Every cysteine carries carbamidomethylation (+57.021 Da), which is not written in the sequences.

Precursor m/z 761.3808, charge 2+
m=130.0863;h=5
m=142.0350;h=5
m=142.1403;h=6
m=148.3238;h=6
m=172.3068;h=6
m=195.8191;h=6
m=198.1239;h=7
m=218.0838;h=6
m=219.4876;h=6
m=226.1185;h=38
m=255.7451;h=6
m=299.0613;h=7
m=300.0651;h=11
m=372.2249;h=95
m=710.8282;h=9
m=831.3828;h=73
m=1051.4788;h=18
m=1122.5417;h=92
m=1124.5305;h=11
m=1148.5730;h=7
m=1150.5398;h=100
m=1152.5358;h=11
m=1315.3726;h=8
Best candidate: LTRDETN(deam)YGVPQK (confidence 40%)
Observed mass: 1520.747 Da
Fragment ions:
ion	m/z
y3 +PQK	372.2249
b7	831.3828
b9 +YG	1051.4788
b10 +V	1150.5398
y1-17	130.0863
a10	1122.5417
internal PQ-28	198.1239
internal PQ	226.1185

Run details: Organisms in this study: Spodoptera frugiperda and Trichoplusia ni. Sample conditions: strain: High Five; material: cells; extract: tryptic peptides, high pH reversed-phase prefractionated; method: MaxQuant Andromeda peak list, HCD FTMS. Proteolysis was carried out with trypsin. Note that fragments of known charge are reported as if singly charged.